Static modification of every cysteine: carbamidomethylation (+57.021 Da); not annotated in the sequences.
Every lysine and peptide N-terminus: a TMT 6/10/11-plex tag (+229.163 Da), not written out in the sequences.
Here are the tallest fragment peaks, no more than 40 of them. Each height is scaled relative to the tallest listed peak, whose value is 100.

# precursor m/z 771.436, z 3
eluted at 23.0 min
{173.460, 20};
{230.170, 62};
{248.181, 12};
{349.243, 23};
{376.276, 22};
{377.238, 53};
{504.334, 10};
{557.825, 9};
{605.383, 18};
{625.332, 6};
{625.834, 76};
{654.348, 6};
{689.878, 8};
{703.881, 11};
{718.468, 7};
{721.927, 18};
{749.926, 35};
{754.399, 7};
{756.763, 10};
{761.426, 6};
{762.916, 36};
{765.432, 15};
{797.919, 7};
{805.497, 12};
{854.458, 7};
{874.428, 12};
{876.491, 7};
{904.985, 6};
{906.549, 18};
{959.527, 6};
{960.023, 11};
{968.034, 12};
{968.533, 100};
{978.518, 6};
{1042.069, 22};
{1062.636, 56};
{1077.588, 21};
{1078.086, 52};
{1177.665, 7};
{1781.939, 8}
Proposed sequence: FPSCGKN[+0.9840]GVTSLTQK
Conf.: very high, 99%
Formula: C93[13C]12H173N22[15N]3O30S
Monoisotopic mass: 2311.2815 Da
Intensity explained: 67%
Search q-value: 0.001
From protein: Outer dense fiber protein 2 (ODF2, Q5BJF6)
Protein positions: 12-26
Precursor neutral mass: 2311.286 Da
Annotated peaks:
intact tag: 230.170
a1: 349.243
y1: 376.276
b1: 377.238
y2: 504.334
y3: 605.383
b7^2+: 625.834
b8^2+: 654.348
b9^2+: 703.881
y4: 718.468
b10^2+: 754.399
prec-H2O^3+: 765.432
b11^2+: 797.919
y5: 805.497
b12^2+: 854.458
int PSCGKN[+0.9840]: 874.428
y12^2+: 876.491
b13^2+: 904.985
y6: 906.549
y14-H2O^2+: 959.527
y14-H2O^2+ isotope: 960.023
y14^2+: 968.533
y8: 1062.636
y9: 1177.665

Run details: Material from Homo sapiens was analysed. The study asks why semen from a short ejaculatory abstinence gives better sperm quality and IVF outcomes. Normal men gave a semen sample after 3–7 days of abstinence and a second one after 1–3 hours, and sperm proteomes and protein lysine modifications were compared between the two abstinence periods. Experimental condition: material: sperm from semen; clinical group: normal. Protease used: trypsin. Fragment spectra were generated by HCD and measured on Orbitrap Fusion.